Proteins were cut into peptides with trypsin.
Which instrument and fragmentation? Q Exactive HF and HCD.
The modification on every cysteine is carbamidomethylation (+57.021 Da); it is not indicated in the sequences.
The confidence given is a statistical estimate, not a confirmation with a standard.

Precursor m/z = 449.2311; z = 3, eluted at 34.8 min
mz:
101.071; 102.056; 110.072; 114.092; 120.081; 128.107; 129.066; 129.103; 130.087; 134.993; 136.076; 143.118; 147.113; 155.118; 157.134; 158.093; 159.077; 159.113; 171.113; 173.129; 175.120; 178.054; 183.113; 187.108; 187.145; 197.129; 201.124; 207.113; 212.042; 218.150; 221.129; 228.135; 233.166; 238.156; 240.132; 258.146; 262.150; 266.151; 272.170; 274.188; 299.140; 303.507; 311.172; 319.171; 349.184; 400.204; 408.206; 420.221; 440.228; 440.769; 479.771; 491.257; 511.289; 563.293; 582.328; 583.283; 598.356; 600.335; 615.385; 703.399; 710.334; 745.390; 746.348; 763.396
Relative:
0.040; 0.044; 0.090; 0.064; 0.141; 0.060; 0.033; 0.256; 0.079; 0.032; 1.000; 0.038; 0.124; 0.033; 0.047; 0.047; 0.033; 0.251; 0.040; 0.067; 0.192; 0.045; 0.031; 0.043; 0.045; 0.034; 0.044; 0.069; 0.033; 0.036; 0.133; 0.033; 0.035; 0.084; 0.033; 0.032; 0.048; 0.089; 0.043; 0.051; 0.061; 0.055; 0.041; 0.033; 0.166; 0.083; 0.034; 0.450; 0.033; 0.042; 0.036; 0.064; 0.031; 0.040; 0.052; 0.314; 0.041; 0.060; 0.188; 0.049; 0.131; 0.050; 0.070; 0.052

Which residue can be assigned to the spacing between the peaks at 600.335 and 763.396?
The two peaks differ by 163.061; this matches tyrosine (Y), residue mass 163.063.

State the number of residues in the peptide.
12 amino acid residues.

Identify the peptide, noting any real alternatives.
{"EKASLAYYASSR": "very high"}

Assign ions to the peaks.
y1 (175.120), y2 (262.150), y3 (349.184), y4 (420.221), y5 (583.283), y6 (746.348), b2 (258.146), b6 (600.335), b7 (763.396), y1-NH3 (158.093), b2-H2O (240.132), b3-H2O (311.172), b5-H2O (511.289), b6-H2O (582.328), b7-H2O (745.390), a1 (102.056), int(AS) (159.077), int(SL-CO) (173.129), int(SL-H2O) (183.113), int(SL) (201.124), imm Y (136.076)

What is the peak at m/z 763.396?
The ion b7 gives the peak at m/z 763.396; it corresponds to the first 7 residues (EKASLAY), charge 1+.

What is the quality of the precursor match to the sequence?
Error in ppm: +3.0 (calculated m/z 449.2297).

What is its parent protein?
Putative Zn-dependent peptidase (DFP98_103317, A0A3D9KJV6, Cohnella phaseoli), residues 298 to 309 (other genes whose proteins hold it: 1).